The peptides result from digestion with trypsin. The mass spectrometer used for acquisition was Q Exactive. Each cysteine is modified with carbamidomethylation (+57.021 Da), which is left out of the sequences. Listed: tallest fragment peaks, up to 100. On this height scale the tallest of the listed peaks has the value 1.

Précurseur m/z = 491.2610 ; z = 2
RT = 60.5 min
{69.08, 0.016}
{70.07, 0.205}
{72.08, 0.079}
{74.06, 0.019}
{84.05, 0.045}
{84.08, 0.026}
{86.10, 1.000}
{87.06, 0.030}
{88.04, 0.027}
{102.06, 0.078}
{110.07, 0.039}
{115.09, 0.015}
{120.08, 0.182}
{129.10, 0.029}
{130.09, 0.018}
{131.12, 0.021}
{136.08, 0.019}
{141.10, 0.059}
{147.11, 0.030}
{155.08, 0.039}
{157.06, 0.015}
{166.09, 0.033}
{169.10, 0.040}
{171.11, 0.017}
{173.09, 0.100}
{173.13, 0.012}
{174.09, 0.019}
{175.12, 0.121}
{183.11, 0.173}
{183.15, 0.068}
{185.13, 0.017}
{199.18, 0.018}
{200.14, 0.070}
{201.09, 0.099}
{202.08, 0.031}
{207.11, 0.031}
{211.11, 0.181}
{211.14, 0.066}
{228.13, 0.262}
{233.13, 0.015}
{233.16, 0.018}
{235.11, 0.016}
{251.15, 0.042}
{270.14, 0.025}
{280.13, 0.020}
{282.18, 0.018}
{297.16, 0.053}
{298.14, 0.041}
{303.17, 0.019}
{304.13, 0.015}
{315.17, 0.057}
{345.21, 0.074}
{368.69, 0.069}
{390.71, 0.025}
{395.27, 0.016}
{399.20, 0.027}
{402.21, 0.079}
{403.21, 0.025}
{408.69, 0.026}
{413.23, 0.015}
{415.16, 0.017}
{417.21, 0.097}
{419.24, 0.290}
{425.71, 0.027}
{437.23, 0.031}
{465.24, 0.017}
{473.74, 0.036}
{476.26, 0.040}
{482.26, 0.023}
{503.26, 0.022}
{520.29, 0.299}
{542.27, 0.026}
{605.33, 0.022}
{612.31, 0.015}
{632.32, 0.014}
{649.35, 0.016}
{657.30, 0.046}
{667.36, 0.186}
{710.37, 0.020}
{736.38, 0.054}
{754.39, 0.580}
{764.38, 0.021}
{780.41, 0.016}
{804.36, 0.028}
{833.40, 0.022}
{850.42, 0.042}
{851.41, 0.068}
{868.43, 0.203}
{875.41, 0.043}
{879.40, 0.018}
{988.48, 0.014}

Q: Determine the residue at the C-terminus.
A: That is arginine (R).

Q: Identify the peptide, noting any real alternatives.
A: LNSFTPFR
ID confidence: confident
Close rivals: none close

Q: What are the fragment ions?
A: immonium L/I = 86.10, y6+ = 754.39, y4+ = 520.29, y3+ = 419.24, b2+ = 228.13, immonium P = 70.07, y7+ = 868.43, y5+ = 667.36, immonium F = 120.08, b2-NH3+ = 211.11, y1+ = 175.12, y3-NH3+ = 402.21, a2+ = 200.14, y6-H2O++ = 368.69, y7-NH3+ = 851.41, b3+ = 315.17, y6-H2O+ = 736.38, b3-H2O+ = 297.16, y7-H2O+ = 850.42, b3-NH3+ = 298.14, int NS = 202.08, int SF-CO = 207.11, immonium N = 87.06, y7-H2O++ = 425.71, p-H2O++ = 482.26, y4-NH3+ = 503.26, int NS-CO = 174.09, immonium T = 74.06, int SF = 235.11, y5-H2O+ = 649.35
Further peaks fit a co-eluting peptide: AEAPLIAFDETHR (3+, m/z 490.58): b2+ = 201.09, y3+ = 413.23, y4+ = 542.27, y5+ = 657.30, y6+ = 804.36, y7+ = 875.41